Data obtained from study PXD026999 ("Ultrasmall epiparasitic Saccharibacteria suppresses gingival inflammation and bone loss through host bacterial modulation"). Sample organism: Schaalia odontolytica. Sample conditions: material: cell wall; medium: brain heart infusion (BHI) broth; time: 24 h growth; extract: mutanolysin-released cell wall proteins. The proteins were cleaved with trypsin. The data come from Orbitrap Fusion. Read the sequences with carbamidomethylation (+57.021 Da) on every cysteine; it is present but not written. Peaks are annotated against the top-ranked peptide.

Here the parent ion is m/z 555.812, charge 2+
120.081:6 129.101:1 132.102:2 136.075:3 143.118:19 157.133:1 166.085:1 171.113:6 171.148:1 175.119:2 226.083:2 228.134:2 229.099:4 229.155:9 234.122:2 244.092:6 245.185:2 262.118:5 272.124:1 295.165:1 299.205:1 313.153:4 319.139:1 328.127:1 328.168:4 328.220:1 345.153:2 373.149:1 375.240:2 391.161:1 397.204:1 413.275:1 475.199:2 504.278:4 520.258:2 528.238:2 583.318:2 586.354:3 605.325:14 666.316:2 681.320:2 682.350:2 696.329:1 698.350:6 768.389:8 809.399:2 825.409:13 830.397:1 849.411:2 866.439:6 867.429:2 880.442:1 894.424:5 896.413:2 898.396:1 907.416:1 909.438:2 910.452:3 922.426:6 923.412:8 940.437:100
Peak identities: y1 at 132.102 | a2 at 143.118 | b2 at 171.113 | y2 at 245.185 | y4 at 413.275 | b6 at 583.318 | b7-NH3 at 681.320 | b7 at 698.350 | b9-NH3 at 849.411 | b9 at 866.439
Possible identities:
- AVQGNLDPALL	0.75
Neutral mass: 1109.609 Da